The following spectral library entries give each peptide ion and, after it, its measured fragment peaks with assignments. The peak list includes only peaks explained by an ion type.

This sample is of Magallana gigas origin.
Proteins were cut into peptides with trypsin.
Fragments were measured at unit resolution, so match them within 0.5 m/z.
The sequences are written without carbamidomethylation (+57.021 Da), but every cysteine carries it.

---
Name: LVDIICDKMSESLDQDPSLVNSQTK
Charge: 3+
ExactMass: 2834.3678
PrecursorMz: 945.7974
ions:
  487.47: 171  # y9++
  554.33: 60  # b5
  559.35: 71  # y5-H2O
  577.32: 245  # y5
  578.39: 66  # y5 isotope
  666.44: 75  # y12++
  676.38: 182  # y6
  677.47: 69  # y6 isotope
  696.39: 262  # b12++ or b6-H2O
  753.01: 109  # b13++
  766.59: 66  # y14++
  789.56: 102  # y7
  810.50: 141  # b14++
  874.63: 267  # y16++ or b15++
  876.56: 74  # y8
  932.16: 999  # b16++
  973.57: 854  # y9
  974.54: 342  # y9 isotope
  1071.71: 155  # b19-H2O++
  1088.54: 295  # y10 or b9
  1121.12: 84  # b20-H2O++
  1129.90: 139  # b20++
  1141.77: 135  # y20++
  1175.55: 82  # b10
  1178.55: 91  # b21-NH3++ or b21-H2O++
  1198.04: 82  # y21++
  1216.64: 85  # y11
  1304.76: 75  # b11
  1331.66: 152  # y12
  1332.81: 125  # y12 isotope
ID confidence: 99%

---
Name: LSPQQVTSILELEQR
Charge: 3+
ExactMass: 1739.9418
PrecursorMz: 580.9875
ions:
  303.20: 293  # y2
  377.67: 81  # b7++
  394.29: 151  # y6++
  412.38: 102  # b8-H2O++
  414.18: 93  # y3-H2O
  432.23: 646  # y3
  433.21: 116  # y3 isotope
  468.82: 710  # b9-H2O++
  477.88: 365  # b9++
  494.34: 174  # y8++
  525.34: 95  # b10-H2O++
  526.30: 100  # a5
  528.24: 104  # y4-NH3
  534.34: 960  # b10++
  544.52: 748  # y9++
  545.31: 813  # y4
  546.38: 162  # y4 isotope
  554.37: 160  # b5
  598.86: 549  # b11++
  635.38: 95  # b6-H2O
  646.45: 90  # b12-H2O++
  653.29: 756  # b6
  654.37: 136  # b6 isotope
  655.50: 497  # b12++
  674.32: 999  # y5
  675.38: 190  # y5 isotope
  720.11: 287  # b13++
  754.31: 313  # b7
  755.32: 98  # b7 isotope
  770.78: 320  # y13++
  784.17: 100  # b14++
  787.37: 508  # y6
  788.44: 132  # y6 isotope
  823.41: 182  # b8-H2O
  841.40: 120  # b8
  954.44: 468  # b9
  955.53: 155  # b9 isotope
  1067.59: 110  # b10
  1196.56: 152  # b11
  1197.60: 105  # b11 isotope
ID confidence: 99%

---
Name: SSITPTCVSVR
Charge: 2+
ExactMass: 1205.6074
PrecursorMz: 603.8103
ions:
  270.23: 91  # b3-H2O
  288.30: 24  # b3
  344.28: 28  # y3-NH3
  371.28: 115  # b4-H2O
  389.30: 285  # b4
  390.28: 34  # b4 isotope
  409.88: 143  # y7++
  460.39: 215  # y4
  486.23: 43  # b5
  516.93: 149  # y9++
  594.61: 643  # precursor-H2O++
  729.37: 23  # b7-H2O
  818.45: 999  # y7
  819.47: 289  # y7 isotope
  846.47: 36  # b8
  919.49: 315  # y8
  920.51: 90  # y8 isotope
ID confidence: 99%

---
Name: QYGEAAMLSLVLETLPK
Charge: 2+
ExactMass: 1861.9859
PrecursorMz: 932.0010
ions:
  458.34: 43  # y4
  532.19: 70  # b5-NH3
  549.27: 35  # b5
  587.32: 92  # y5
  588.34: 45  # y5 isotope
  603.25: 175  # b6-NH3
  604.29: 60  # b6-NH3 isotope
  700.46: 154  # y6
  701.43: 53  # y6 isotope
  733.35: 37  # b7-H2O
  734.28: 108  # b7-NH3
  735.30: 40  # b7-NH3 isotope
  751.35: 46  # b7
  799.48: 161  # y7
  800.51: 52  # y7 isotope
  846.43: 36  # b8-H2O
  847.43: 79  # b8-NH3
  864.30: 110  # b8
  865.42: 63  # b8 isotope
  912.50: 145  # y8
  923.19: 999  # precursor-H2O++
  999.54: 352  # y9
  1000.57: 179  # y9 isotope
  1046.45: 42  # b10-H2O
  1112.64: 286  # y10
  1113.67: 131  # y10 isotope
  1146.49: 74  # b11-NH3
  1147.51: 56  # b11-NH3 isotope
  1163.63: 66  # b11
  1164.50: 41  # b11 isotope
  1243.70: 225  # y11
  1244.69: 154  # y11 isotope
  1276.67: 48  # b12
  1314.68: 135  # y12
  1315.72: 88  # y12 isotope
  1385.77: 85  # y13
  1386.86: 76  # y13 isotope
  1388.63: 39  # b13-NH3
  1571.85: 52  # y15
  1572.91: 62  # y15 isotope
  1601.81: 69  # b15-H2O
ID confidence: 99%

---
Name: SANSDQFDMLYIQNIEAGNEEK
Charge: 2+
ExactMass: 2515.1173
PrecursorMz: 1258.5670
ions:
  647.30: 163  # y6
  750.44: 70  # b7
  776.31: 218  # y7
  865.33: 133  # b8
  889.37: 186  # y8
  978.27: 61  # b9-H2O
  996.33: 112  # b9
  1003.38: 462  # y9
  1004.35: 74  # y9 isotope
  1091.40: 235  # b10-H2O
  1109.42: 287  # b10
  1110.50: 119  # b10 isotope
  1113.54: 103  # y10-H2O or y19-H2O++
  1114.48: 355  # y10-NH3
  1115.41: 86  # y10-NH3 isotope
  1131.46: 657  # y10
  1132.56: 143  # y10 isotope
  1179.53: 106  # y20++
  1215.32: 122  # y21++
  1244.57: 786  # y11
  1245.53: 429  # y11 isotope
  1367.58: 231  # b12-H2O
  1368.64: 83  # b12-H2O isotope
  1385.60: 93  # b12
  1407.61: 999  # y12
  1408.57: 563  # y12 isotope
  1513.58: 72  # b13
  1514.61: 85  # b13 isotope
  1520.68: 437  # y13
  1521.67: 135  # y13 isotope
  1651.77: 206  # y14
  1652.63: 79  # y14 isotope
  1740.77: 229  # b15
  1741.79: 95  # b15 isotope
  1766.89: 156  # y15
  1767.86: 85  # y15 isotope
ID confidence: 99%